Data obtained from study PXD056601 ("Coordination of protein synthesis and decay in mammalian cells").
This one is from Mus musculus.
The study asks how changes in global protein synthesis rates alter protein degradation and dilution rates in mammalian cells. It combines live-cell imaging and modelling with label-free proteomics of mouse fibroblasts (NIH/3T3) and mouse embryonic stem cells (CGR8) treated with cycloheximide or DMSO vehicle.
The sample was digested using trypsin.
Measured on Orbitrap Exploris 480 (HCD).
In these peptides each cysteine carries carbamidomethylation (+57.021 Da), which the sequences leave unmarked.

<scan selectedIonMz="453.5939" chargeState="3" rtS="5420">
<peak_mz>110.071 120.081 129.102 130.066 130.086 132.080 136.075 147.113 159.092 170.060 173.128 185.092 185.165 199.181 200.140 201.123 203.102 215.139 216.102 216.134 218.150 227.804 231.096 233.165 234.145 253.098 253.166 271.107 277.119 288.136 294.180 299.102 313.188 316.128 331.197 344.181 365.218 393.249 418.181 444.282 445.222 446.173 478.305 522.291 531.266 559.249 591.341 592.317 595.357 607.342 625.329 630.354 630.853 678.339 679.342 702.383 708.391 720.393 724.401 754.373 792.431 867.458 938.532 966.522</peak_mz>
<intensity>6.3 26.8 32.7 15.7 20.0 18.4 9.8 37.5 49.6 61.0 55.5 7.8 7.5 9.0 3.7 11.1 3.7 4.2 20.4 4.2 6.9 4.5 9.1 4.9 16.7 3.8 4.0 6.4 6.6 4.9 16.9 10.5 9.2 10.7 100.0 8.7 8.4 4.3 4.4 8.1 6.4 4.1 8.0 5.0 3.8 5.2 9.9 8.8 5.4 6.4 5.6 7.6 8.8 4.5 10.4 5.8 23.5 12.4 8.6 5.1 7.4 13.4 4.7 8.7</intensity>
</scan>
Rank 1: VLRPEELEVFK
Est. probability: 99%
Competing matches: none
Share of listed intensity explained: 23%; Bond coverage: 7 of 10; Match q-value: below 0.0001; Source protein: Bifunctional methylenetetrahydrofolate dehydrogenase/cyclohydrolase, mitochondrial (Mthfd2, P18155); Taxon: Mus musculus; Observed mass: 1357.760 Da; Stretches of unproven order: L2-E5
Peaks accounted for:
mz,ion
147.113,y1
129.102,y1-H2O
120.081,imm(F)
130.086,y1-NH3
294.180,y2
630.853,y10++ 13C
966.522,b8
724.401,b6
630.354,y10++
185.165,a2
595.357,b5
522.291,y4
938.532,a8
393.249,y3